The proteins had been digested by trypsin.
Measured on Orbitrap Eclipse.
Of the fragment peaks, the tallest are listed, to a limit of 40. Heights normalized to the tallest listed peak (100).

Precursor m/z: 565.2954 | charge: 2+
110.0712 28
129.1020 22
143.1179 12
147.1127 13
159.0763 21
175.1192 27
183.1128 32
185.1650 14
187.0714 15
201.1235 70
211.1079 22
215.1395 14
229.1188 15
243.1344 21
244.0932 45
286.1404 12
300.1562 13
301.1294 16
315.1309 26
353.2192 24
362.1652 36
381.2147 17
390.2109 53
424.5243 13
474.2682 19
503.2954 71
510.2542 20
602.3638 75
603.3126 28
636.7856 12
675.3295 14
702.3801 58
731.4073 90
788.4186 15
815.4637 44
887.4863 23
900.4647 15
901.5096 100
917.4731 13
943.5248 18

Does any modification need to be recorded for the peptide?
The answer is no.

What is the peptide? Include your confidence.
DAGALVEAIDR
ID confidence: high, 99%
Other possibilities: none found

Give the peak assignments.
175.1192 is y1, 474.2682 is y4, 603.3126 is y5, 702.3801 is y6, 815.4637 is y7, 943.5248 is y9, 187.0714 is b2, 244.0932 is b3, 315.1309 is b4, 159.0763 is a2, 300.1562 is VEA internal
Further peaks fit a co-eluting peptide: EVGLEVLGSAR, charge 2, m/z 565.31; its peaks: 229.1188 is b2, 286.1404 is b3, 390.2109 is y4, 503.2954 is y5, 602.3638 is y6, 731.4073 is y7, 901.5096 is y9